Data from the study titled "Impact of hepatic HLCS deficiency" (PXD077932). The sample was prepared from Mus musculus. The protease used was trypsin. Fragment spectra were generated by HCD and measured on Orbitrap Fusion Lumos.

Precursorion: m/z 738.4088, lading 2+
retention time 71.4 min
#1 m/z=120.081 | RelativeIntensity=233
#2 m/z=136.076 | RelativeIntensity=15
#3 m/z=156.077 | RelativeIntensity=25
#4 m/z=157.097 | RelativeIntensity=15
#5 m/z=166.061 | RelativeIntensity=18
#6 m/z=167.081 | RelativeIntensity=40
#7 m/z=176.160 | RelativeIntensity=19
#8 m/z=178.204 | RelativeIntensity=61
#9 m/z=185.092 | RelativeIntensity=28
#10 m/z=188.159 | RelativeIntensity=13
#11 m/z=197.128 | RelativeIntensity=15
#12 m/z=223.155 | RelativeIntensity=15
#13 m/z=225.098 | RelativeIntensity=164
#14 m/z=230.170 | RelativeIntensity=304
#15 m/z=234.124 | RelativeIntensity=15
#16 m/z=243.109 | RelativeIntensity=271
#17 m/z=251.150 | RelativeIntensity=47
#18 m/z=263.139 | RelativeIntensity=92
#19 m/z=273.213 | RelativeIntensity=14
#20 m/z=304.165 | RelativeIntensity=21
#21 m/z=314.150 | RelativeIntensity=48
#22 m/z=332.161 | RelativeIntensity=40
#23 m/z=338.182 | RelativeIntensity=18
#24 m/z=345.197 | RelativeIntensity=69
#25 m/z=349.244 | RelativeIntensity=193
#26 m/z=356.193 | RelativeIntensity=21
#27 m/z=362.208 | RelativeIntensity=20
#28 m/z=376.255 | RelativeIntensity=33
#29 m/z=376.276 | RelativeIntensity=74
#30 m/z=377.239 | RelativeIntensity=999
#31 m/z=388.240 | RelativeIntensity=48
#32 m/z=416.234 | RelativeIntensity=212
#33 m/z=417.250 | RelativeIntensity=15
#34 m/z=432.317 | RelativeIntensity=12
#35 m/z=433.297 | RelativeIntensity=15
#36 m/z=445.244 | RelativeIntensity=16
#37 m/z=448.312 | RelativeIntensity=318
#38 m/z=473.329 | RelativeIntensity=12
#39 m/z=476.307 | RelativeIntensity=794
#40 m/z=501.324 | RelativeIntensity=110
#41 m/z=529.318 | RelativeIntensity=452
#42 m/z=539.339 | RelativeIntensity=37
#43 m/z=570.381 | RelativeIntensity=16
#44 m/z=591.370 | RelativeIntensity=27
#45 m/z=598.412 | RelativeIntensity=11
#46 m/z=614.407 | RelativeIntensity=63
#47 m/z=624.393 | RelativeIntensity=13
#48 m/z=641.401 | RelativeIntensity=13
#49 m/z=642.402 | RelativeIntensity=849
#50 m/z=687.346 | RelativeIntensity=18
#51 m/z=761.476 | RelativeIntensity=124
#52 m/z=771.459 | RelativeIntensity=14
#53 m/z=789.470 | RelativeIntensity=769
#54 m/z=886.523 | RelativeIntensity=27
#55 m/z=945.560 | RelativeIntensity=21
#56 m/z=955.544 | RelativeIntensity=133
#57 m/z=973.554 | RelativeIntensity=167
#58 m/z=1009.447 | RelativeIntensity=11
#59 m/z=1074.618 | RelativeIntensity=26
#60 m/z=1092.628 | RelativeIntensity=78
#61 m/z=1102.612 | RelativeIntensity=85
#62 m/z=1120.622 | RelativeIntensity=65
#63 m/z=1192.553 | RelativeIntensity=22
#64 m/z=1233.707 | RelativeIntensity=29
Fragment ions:
120.081: F immonium
157.097: PS-CO internal
167.081: PS-H2O internal
185.092: PS internal
223.155: IH-CO internal
225.098: y2-H2O
230.170: cleaved tag
243.109: y2
251.150: IH internal
314.150: FPS-H2O internal
332.161: FPS internal
338.182: y3-H2O
345.197: b1
356.193: y3
388.240: a2
416.234: b2
445.244: LFPS internal
501.324: a3
529.318: b3
614.407: a4
624.393: b4-H2O
642.402: b4
687.346: y6
761.476: a5
771.459: b5-H2O
789.470: b5
886.523: b6
945.560: a7
955.544: b7-H2O
973.554: b7
1092.628: a8
1102.612: b8-H2O
1120.622: b8
1233.707: b9
Candidate: [TMT6plex]-DAILFPSFIHS
Match confidence: 50%
Other candidates: [TMT6plex]-DALLFPSFIHS (50%)
The sequence fits with Ile and with Leu.
Measured neutral mass: 1474.803 Da